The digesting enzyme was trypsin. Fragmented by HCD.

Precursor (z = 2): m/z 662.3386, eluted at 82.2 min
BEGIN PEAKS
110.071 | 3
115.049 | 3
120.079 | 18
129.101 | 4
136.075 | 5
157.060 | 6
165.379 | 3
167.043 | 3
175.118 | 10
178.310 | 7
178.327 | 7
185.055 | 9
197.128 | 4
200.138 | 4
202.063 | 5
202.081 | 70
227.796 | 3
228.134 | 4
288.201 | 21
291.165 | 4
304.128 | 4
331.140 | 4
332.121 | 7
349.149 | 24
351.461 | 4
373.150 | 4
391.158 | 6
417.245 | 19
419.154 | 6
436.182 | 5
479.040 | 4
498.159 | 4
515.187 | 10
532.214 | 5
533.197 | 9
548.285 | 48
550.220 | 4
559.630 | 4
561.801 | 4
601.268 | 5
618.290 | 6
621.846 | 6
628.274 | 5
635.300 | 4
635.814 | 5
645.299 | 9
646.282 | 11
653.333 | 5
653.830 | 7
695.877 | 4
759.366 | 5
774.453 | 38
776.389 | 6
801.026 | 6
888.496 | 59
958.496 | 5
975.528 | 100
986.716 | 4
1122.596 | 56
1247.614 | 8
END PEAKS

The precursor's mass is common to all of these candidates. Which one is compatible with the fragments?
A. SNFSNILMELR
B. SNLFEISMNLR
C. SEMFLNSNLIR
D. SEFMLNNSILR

A, peptide SNFSNILMELR.

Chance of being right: 0.99
Fragment matches: y1 +R = 175.118; y2 +L = 288.201; y3 +E = 417.245; y4 +M = 548.285; y6 +IL = 774.453; y7 +N = 888.496; y8 +S = 975.528; y9 +F = 1122.596; y9²⁺ = 561.801; b2 +SN = 202.081; b3 +F = 349.149; b4 +S = 436.182; b5 +N = 550.220; b7 +IL = 776.389; y8-NH3 = 958.496; b2-NH3 = 185.055; b3-H2O = 331.140; b3-NH3 = 332.121; b4-NH3 = 419.154; b5-H2O = 532.214; b5-NH3 = 533.197; b6-H2O = 645.299; b6-NH3 = 646.282; b7-NH3 = 759.366; p-H2O²⁺ = 653.333; p-NH3²⁺ = 653.830; internal NI-CO = 200.138; internal NI = 228.134; Imm-F = 120.079